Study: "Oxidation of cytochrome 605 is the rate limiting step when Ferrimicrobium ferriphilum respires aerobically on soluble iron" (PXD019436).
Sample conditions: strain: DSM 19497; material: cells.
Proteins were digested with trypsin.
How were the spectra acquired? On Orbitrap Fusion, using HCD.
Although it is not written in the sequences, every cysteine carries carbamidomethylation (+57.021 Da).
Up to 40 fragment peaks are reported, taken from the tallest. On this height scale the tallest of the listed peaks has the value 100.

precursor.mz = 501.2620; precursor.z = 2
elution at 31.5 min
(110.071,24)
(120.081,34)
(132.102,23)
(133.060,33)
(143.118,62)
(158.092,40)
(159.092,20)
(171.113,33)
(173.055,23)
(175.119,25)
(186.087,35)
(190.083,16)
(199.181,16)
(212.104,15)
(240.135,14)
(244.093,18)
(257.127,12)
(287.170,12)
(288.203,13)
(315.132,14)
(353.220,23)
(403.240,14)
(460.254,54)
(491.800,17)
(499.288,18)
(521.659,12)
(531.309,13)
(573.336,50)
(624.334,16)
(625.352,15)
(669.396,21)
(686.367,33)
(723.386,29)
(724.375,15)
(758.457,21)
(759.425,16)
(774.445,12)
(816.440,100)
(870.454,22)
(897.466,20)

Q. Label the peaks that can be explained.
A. 158.092 -> a2 | 159.092 -> imm(W) | 175.119 -> y1 | 186.087 -> b2 | 287.170 -> y5 2+ | 460.254 -> y4 | 573.336 -> y5 | 759.425 -> y6 | 816.440 -> y7 | 870.454 -> y8-NH3

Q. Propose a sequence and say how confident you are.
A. NAGWLGLDR - confident

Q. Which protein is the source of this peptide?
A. DoxX (FEAC_16260, A0A0D8FUB3), residues 176 to 184 (other genes whose proteins hold it: 1).

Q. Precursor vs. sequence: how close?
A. Since the calculated m/z is 501.2618, the error works out to +0.4 ppm.

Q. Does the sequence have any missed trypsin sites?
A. None.

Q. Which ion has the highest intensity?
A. The identity of the m/z 816.440 peak is y7: the last 7 residues (GWLGLDR), charge 1+.